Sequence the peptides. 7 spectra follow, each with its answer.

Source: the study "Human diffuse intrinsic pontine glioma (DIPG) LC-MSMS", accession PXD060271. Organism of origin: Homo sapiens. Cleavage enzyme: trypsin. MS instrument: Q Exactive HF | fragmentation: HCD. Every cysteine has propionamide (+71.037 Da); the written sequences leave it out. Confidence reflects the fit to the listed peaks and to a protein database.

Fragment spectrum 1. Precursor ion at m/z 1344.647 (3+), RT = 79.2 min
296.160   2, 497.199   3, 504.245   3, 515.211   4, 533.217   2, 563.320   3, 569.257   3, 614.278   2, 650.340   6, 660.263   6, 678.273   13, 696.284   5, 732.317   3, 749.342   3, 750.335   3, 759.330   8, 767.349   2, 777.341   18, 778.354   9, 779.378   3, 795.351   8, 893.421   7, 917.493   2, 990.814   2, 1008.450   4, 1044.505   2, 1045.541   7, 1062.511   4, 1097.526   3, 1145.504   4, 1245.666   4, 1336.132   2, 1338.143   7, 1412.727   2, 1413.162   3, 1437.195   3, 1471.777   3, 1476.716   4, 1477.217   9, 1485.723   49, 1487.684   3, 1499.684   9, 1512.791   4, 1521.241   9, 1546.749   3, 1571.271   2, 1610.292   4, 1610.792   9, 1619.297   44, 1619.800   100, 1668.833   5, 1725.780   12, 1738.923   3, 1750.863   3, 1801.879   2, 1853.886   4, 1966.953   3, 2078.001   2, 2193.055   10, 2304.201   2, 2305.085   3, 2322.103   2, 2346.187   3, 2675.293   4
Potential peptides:
  GSESATYVPVAPPTPAWQPEIKPEPAWHDQDETSSVK: high
Assignments: y6 = 650.340, y8 +QD = 893.421, y9 +D = 1008.450, y10 +H = 1145.504, y13 +PAW = 1499.684, y13++ = 750.335, y15 +PE = 1725.780, y16 +K = 1853.886, y17 +I = 1966.953, y19 +PE = 2193.055, y23 = 2675.293, y23++ = 1338.143, y25++ +PT = 1437.195, y26++ +P = 1485.723, y27++ +A = 1521.241, y29++ +PV = 1619.297, y30++ +V = 1668.833, b6 = 533.217, b7 +Y = 696.284, b8 +V = 795.351, b11 +PVA = 1062.511, y18-H2O = 2078.001, y26-H2O++ = 1476.716, y26-NH3++ = 1477.217, y29-H2O++ = 1610.292, y29-NH3++ = 1610.792, b6-H2O = 515.211, b7-H2O = 678.273, b8-H2O = 777.341, b11-H2O = 1044.505, internal PPT = 296.160, internal PVAPPT = 563.320, y29++ isotope = 1619.800

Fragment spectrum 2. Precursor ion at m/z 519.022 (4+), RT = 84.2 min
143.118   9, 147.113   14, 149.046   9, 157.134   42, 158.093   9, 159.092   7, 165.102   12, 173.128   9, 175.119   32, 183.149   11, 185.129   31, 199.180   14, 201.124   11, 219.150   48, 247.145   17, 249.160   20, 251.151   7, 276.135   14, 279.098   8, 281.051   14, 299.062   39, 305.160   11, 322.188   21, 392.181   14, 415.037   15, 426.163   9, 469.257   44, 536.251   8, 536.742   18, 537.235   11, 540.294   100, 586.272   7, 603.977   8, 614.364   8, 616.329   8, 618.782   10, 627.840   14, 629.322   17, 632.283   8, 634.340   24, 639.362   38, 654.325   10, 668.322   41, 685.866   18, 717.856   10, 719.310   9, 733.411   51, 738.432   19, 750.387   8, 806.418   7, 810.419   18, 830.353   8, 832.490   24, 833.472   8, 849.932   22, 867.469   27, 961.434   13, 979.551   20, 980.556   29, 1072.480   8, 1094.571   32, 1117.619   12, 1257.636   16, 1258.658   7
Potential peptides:
  VFQSLEDHHLEVVAFFR: very high
Assignments: y1 +R = 175.119, y2 +F = 322.188, y3 +F = 469.257, y4 +A = 540.294, y5 +V = 639.362, y6 +V = 738.432, y7 +E = 867.469, y8 +L = 980.556, y9 +H = 1117.619, y10++ +H = 627.840, y13++ +LED = 806.418, y14++ +S = 849.932, b2 +VF = 247.145, b11++ = 668.322, b12++ +V = 717.856, y1-NH3 = 158.093, y2-NH3 = 305.160, a2 = 219.150, internal SL-CO = 173.128, internal SL = 201.124, internal HL = 251.151, internal FQ = 276.135

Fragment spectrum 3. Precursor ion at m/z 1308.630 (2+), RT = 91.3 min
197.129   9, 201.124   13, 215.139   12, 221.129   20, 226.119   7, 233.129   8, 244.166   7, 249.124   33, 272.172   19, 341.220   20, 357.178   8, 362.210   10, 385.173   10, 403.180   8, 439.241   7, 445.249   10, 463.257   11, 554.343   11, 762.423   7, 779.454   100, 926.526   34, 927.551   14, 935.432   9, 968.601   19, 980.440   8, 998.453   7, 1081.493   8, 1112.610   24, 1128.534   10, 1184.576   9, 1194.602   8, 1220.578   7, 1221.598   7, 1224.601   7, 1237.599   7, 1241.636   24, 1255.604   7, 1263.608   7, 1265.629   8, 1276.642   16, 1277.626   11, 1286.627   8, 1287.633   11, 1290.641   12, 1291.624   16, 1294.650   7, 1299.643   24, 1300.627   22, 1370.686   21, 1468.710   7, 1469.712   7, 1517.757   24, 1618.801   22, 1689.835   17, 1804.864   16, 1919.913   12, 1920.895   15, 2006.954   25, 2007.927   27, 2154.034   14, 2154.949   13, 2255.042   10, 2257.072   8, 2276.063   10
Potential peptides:
  TFITFSDDATFEEWFPQGRPPK: very high
Assignments: y2 +PK = 244.166, y3 +P = 341.220, y5 +GR = 554.343, y7 +PQ = 779.454, y8 +F = 926.526, y9 +W = 1112.610, y10 +E = 1241.636, y11 +E = 1370.686, y12 +F = 1517.757, y13 +T = 1618.801, y14 +A = 1689.835, y15 +D = 1804.864, y16 +D = 1919.913, y17 +S = 2006.954, y18 +F = 2154.034, y19 +T = 2255.042, y20++ +I = 1184.576, b2 +TF = 249.124, b3 +I = 362.210, b4 +T = 463.257, b9 = 998.453, b19 = 2276.063, y7-NH3 = 762.423, y10-NH3 = 1224.601, b4-H2O = 445.249, b9-H2O = 980.440, b10-H2O = 1081.493, a2 = 221.129, p-H2O++ = 1299.643, internal IT-H2O = 197.129, internal IT = 215.139, internal PQ = 226.119, internal PQGR = 439.241

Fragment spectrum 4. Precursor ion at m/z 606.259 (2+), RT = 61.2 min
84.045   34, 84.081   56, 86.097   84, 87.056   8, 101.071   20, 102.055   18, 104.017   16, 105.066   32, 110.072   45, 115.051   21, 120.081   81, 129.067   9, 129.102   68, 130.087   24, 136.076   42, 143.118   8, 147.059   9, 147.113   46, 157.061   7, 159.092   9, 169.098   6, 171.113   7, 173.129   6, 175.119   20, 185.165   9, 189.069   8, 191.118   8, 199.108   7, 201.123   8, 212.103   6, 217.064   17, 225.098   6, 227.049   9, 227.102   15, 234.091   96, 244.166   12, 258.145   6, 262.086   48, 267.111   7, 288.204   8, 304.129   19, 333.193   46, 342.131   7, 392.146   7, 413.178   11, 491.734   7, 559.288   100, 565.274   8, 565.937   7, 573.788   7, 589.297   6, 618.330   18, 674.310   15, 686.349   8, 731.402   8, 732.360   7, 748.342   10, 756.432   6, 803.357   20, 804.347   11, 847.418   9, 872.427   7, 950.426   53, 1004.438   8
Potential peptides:
  SCFEDPEWK: very high
Assignments: y1 +K = 147.113, y2 +W = 333.193, y4 +PE = 559.288, y5 +D = 674.310, y6 +E = 803.357, y7 +F = 950.426, b2 +SC = 262.086, y1-H2O = 129.102, y1-NH3 = 130.087, a2 = 234.091, internal EDP = 342.131, internal FED = 392.146, Imm-E-H2O = 84.045, Imm-K-NH3 = 84.081, Imm-E = 102.055, Imm-F = 120.081, Imm-W = 159.092

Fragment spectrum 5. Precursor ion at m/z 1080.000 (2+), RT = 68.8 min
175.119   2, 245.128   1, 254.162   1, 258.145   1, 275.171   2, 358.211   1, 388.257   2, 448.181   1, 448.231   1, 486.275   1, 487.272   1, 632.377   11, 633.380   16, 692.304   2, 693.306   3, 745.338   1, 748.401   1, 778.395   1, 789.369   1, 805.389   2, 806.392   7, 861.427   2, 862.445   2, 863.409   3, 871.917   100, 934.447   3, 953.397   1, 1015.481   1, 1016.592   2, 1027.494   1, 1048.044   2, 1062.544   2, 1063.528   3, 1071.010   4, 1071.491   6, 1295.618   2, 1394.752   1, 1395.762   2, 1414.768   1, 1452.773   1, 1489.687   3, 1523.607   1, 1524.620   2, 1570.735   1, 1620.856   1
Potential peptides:
  EATDPRPCEVENAVESWR: high
Assignments: y1 +R = 175.119, y3 +SW = 448.231, y7 = 861.427, y12 = 1489.687, y12++ = 745.338, y14++ +PR = 871.917, y17++ +ATD = 1015.481, y14-NH3++ = 863.409, p-H2O++ = 1071.010, p-NH3++ = 1071.491, internal PR = 254.162

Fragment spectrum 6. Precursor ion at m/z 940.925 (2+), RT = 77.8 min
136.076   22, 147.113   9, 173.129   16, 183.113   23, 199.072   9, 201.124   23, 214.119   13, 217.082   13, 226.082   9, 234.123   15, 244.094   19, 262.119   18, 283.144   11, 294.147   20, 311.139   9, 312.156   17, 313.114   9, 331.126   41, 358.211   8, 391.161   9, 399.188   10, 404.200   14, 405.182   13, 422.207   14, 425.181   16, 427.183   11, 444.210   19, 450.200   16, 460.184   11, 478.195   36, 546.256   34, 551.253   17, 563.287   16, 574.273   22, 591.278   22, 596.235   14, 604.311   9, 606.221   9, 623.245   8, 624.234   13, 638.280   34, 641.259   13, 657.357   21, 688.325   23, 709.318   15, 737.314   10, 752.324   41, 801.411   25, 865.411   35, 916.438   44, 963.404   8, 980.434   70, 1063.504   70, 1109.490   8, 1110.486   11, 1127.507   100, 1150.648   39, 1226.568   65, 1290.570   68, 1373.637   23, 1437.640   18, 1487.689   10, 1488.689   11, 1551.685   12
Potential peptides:
  ISENFYFDLNSEQM(+15.99)K: very high
Assignments: y1 +K = 147.113, y2 +M(+15.99) = 294.147, y3 +Q = 422.207, y4 +E = 551.253, y5 +S = 638.280, y6 +N = 752.324, y7 +L = 865.411, y8 +D = 980.434, y9 +F = 1127.507, y10 +Y = 1290.570, y11 +F = 1437.640, y12 +N = 1551.685, b2 +IS = 201.124, b4 +EN = 444.210, b5 +F = 591.278, y3-CH4SO = 358.211, y3-H2O = 404.200, y3-NH3 = 405.182, y6-CH4SO = 688.325, y7-CH4SO = 801.411, y8-CH4SO = 916.438, y8-NH3 = 963.404, y9-CH4SO = 1063.504, y9-H2O = 1109.490, y9-NH3 = 1110.486, y10-CH4SO = 1226.568, y11-CH4SO = 1373.637, y12-CH4SO = 1487.689, b2-H2O = 183.113, b3-H2O = 312.156, b4-NH3 = 427.183, b6-NH3 = 737.314, a2 = 173.129, a5 = 563.287, internal SE-H2O = 199.072, internal SE = 217.082, internal EN-H2O = 226.082, internal NF-CO = 234.123, internal EN = 244.094, internal NF = 262.119, internal FY-CO = 283.144, internal FY = 311.139, internal SEN-H2O = 313.114, internal SEN = 331.126, internal ENF = 391.161, internal NFY = 425.181, internal SENF = 478.195, Imm-Y = 136.076, y12-CH4SO isotope = 1488.689

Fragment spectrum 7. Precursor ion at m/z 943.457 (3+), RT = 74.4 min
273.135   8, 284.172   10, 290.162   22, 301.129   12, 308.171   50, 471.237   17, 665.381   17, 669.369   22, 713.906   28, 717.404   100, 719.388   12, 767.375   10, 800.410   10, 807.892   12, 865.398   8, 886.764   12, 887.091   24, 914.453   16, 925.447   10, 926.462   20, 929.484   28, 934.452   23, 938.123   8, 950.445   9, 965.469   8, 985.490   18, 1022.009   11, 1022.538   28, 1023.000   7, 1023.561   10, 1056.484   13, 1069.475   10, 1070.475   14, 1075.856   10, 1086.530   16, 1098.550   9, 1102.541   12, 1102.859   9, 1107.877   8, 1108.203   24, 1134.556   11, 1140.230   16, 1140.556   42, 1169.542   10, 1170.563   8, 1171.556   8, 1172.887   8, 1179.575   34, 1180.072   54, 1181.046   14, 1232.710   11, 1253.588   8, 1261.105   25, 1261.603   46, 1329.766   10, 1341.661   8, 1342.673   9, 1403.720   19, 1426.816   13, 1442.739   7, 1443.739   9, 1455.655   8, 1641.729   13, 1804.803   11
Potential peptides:
  GIHYWELTVDRYDNHPDPAFGVAR: high
Assignments: y7 = 717.404, y9 +PD = 929.484, y14++ = 807.892, y15++ +D = 865.398, y17++ +TV = 965.469, y18++ +L = 1022.009, y19++ +E = 1086.530, y20++ +W = 1179.575, y21++ +Y = 1261.105, b3 +GIH = 308.171, b4 +Y = 471.237, b12++ = 767.375, b15++ +DNH = 950.445, b17++ +PD = 1056.484, y20-H2O++ = 1170.563, b3-H2O = 290.162, y20++ isotope = 1180.072, y21++ isotope = 1261.603